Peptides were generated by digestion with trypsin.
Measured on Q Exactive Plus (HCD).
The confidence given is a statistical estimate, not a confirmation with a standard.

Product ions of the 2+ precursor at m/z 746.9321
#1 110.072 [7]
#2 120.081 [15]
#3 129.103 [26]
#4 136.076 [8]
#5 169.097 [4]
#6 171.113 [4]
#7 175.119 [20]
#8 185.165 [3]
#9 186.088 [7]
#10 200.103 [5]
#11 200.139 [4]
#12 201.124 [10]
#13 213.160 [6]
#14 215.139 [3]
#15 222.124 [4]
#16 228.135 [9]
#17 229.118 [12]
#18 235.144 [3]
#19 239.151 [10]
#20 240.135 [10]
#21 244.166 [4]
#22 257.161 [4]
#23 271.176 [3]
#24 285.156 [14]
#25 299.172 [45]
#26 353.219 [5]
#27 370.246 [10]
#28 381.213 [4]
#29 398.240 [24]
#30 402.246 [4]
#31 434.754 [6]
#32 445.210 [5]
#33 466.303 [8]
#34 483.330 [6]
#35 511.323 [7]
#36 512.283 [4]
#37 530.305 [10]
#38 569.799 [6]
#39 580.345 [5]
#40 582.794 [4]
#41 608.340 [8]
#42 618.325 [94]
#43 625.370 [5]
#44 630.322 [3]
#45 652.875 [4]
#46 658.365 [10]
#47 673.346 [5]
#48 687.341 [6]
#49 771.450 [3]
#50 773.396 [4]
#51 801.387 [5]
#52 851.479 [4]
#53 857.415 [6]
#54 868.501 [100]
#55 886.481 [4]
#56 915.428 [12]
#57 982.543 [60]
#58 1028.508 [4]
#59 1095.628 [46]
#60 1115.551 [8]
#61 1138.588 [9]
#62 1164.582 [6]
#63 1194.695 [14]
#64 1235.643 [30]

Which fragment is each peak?
868.501: y7 | 982.543: y8 | 1095.628: y9 | 299.172: b3 | 398.240: b4 | 175.119: y1 | 1194.695: y10 | 285.156: GQV internal | 530.305: y4 | 658.365: y5 | 370.246: a4 | 228.135: QV internal | 608.340: b6-NH3 | 186.088: GQ internal | 511.323: b5 | 483.330: a5 | 434.754: y7 2+ | 213.160: VL internal | 625.370: b6 | 257.161: y2-NH3 | 171.113: b2 | 200.139: QV-CO internal | 402.246: y3 | 851.479: y7-NH3 | 381.213: b4-NH3 | 271.176: a3 | 771.450: y6 | 185.165: VL-CO internal

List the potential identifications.
IGQVLNPLQQQVR (0.99)

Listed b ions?
b2, b3, b4, b5 and b6.

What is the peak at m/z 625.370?
The identity of the m/z 625.370 peak is b6: the first 6 residues (IGQVLN), charge 1+.